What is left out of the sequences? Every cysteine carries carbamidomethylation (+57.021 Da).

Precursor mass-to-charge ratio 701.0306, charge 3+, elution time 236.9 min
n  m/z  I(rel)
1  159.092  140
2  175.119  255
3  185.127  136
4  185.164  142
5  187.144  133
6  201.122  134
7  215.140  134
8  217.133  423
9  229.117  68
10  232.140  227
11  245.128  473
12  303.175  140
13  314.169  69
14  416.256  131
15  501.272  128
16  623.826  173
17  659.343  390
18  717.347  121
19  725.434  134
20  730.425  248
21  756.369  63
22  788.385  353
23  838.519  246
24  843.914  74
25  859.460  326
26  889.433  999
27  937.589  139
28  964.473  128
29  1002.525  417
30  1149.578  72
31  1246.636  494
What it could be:
- LAELDDVVPFLTENELGAR, 99%
Formula: C93H149N23O32 | Theoretical neutral mass: 2100.0739 Da | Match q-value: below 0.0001 | Order not fixed by the main ion series: L1-A2, L4-V7, N14-E15, G17-A18
Ions assigned: 175.119 y_1; 303.175 y_3; 416.256 y_4; 659.343 y_6; 788.385 y_7; 889.433 y_8; 1002.525 y_9; 1149.578 y_10; 1246.636 y_11; 623.826 y_11++; 185.127 b_2; 314.169 b_3; 756.369 b_7; 187.144 int. LT-CO; 201.122 int. LD-CO; 215.140 int. LT; 217.133 int. PF-CO; 229.117 int. LD; 245.128 int. PF

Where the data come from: Sample source (organism): Pseudomonas putida KT2440. Recorded for this sample: strain: PaW85 (KT2440 isogenic); material: whole cells; genotype: wild type; medium: M9 glucose + casamino acids; time: mid-log phase. The protease here was trypsin. Source instrument: LTQ Orbitrap XL.